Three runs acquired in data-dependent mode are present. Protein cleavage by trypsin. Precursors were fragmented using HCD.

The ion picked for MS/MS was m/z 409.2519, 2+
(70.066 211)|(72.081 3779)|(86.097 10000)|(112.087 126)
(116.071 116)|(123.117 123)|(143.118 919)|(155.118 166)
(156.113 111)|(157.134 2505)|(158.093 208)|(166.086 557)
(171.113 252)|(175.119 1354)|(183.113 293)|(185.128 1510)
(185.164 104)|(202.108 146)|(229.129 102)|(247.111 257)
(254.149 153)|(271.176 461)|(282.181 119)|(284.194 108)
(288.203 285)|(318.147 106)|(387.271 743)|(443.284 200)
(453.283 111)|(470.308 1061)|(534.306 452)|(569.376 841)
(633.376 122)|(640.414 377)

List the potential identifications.
LAVM[Oxidation]VLR (confidence 99%)

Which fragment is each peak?
y1	175.119
y2	288.203
y3	387.271
y4	534.306
y5	633.376
b2	185.128
b3	284.194
y1-NH3	158.093
y2-NH3	271.176
y4-CH4SO	470.308
y5-CH4SO	569.376
y6-CH4SO	640.414
a2	157.134
internal AV-CO	143.118
internal AV	171.113
internal VM[Oxidation]	247.111
internal AVM[Oxidation]	318.147
Imm-V	72.081
Imm-L/I	86.097
Imm-R-NH3	112.087

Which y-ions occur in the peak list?
y1, y2, y3, y4 and y5.

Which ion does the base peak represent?
Peak at m/z 86.097, assigned Imm-L/I: the immonium ion of leucine or isoleucine.